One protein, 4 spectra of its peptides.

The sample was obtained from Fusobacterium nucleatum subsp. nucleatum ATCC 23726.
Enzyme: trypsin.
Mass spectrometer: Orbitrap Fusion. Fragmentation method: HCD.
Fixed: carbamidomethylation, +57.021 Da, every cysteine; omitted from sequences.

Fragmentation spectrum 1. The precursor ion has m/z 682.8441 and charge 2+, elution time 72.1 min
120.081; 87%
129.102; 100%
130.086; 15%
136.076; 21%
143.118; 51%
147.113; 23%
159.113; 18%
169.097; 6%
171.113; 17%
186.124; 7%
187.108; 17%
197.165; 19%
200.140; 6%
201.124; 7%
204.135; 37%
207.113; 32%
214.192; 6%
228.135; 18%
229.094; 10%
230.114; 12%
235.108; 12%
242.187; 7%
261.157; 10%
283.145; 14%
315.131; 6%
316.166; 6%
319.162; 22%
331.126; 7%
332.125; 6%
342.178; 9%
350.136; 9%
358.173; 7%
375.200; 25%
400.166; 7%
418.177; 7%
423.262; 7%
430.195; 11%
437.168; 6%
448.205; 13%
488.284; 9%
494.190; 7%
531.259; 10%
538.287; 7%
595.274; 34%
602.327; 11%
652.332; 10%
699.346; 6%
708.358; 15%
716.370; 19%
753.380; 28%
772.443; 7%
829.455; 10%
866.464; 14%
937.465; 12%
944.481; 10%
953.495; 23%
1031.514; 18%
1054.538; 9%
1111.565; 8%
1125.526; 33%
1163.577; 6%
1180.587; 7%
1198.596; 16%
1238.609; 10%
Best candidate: VSFSDINNLNNK
How sure: firm
Competing matches: nothing close
Annotation: 147.113 is y1, 261.157 is y2, 375.200 is y3, 488.284 is y4, 602.327 is y5, 716.370 is y6, 829.455 is y7, 944.481 is y8, 1031.514 is y9, 187.108 is b2, 129.102 is y1-18, 130.086 is y1-17, 358.173 is y3-17, 699.346 is y6-17, 169.097 is b2-18, 316.166 is b3-18, 159.113 is a2, 332.125 is int FSD-18, 342.178 is int INN, 350.136 is int FSD, 430.195 is int SDIN, 437.168 is int SFSD, 120.081 is immonium F

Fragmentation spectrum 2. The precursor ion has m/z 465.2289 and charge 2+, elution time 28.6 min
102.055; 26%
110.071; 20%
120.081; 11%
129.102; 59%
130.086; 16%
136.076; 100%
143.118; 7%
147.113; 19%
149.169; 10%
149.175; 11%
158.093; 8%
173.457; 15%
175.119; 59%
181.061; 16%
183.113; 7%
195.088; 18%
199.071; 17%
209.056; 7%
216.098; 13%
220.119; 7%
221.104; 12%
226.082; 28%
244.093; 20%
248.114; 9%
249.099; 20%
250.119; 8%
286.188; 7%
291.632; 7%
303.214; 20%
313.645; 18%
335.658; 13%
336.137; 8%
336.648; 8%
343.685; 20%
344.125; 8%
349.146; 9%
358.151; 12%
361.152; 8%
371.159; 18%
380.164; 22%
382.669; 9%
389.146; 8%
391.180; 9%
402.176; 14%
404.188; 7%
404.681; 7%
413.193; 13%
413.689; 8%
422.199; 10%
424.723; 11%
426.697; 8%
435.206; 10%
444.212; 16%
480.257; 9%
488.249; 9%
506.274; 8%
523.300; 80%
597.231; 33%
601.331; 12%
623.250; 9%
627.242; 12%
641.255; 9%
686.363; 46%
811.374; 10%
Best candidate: ENYGYKR
How sure: good
Competing matches: nothing close
Annotation: 175.119 is y1, 303.214 is y2, 523.300 is y4, 686.363 is y5, 343.685 is y5(2+), 244.093 is b2, 627.242 is b5, 158.093 is y1-17, 286.188 is y2-17, 506.274 is y4-17, 226.082 is b2-18, 389.146 is b3-18, 102.055 is a1, 216.098 is a2, 136.076 is immonium Y

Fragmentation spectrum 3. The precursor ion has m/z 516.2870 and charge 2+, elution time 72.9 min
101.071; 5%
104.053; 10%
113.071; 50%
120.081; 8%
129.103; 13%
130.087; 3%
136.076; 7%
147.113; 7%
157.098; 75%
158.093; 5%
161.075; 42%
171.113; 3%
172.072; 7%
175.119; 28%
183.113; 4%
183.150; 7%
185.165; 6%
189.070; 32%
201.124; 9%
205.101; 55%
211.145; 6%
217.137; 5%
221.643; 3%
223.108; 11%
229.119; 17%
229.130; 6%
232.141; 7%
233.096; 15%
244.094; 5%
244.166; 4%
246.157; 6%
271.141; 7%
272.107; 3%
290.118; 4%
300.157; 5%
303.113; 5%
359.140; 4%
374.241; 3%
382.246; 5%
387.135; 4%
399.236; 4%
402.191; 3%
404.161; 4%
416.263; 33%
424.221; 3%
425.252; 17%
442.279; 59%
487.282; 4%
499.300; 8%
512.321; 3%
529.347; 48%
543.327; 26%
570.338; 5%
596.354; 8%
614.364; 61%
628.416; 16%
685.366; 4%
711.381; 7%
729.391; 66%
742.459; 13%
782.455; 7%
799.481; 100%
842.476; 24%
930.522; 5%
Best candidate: TMGNVLGIAR
How sure: firm
Competing matches: nothing close
Annotation: 175.119 is y1, 246.157 is y2, 416.263 is y4, 529.347 is y5, 628.416 is y6, 742.459 is y7, 799.481 is y8, 930.522 is y9, 233.096 is b2, 290.118 is b3, 404.161 is b4, 158.093 is y1-17, 229.130 is y2-17, 399.236 is y4-17, 512.321 is y5-17, 782.455 is y8-17, 272.107 is b3-18, 387.135 is b4-17, 205.101 is a2, 271.141 is int GNV, 303.113 is int MGN, 104.053 is immonium M
Likely co-fragmented peptide: GMLDATPLGR (2+, m/z 515.77): 189.070 is b2, 232.141 is y2, 442.279 is y4, 543.327 is y5, 614.364 is y6, 729.391 is y7, 842.476 is y8

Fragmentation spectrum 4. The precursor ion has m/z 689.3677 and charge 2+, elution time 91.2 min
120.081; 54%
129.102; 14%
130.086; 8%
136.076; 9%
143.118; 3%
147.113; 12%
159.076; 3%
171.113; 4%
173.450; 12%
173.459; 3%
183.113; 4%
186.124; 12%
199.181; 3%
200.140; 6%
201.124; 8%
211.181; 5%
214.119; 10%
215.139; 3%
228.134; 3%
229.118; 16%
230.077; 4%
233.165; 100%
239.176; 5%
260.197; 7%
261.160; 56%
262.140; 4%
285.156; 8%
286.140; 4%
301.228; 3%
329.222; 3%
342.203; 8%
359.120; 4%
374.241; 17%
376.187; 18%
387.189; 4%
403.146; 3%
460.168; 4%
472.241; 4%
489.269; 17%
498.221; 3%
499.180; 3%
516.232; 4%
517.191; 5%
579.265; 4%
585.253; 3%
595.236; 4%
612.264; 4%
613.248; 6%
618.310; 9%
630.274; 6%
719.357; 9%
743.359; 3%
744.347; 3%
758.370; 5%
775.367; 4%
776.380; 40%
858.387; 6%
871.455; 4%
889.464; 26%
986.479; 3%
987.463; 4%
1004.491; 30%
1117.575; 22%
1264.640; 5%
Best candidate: IFIDLGTEDNIK
How sure: firm
Competing matches: nothing close
Annotation: 147.113 is y1, 260.197 is y2, 618.310 is y5, 719.357 is y6, 776.380 is y7, 1117.575 is y10, 1264.640 is y11, 261.160 is b2, 374.241 is b3, 489.269 is b4, 889.464 is b8, 1004.491 is b9, 129.102 is y1-18, 130.086 is y1-17, 472.241 is y4-17, 758.370 is y7-18, 987.463 is y9-17, 871.455 is b8-18, 986.479 is b9-18, 233.165 is a2, 143.118 is int LG-28, 159.076 is int GT, 171.113 is int LG, 200.140 is int NI-28, 201.124 is int ID-28, 228.134 is int NI, 229.118 is int ID, 230.077 is int DN, 286.140 is int DLG, 342.203 is int IDL, 359.120 is int EDN, 376.187 is int FID, 387.189 is int DLGT, 403.146 is int GTED, 460.168 is int TEDN, 120.081 is immonium F

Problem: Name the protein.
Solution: Cell shape-determining protein MreC (mreC, D5RAW3).

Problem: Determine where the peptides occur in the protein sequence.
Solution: VSFSDINNLNNK (118-129), IFIDLGTEDNIK (130-141), TMGNVLGIAR (180-189), ENYGYKR (240-246).

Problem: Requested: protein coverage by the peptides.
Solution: 41 of 287 residues (14%).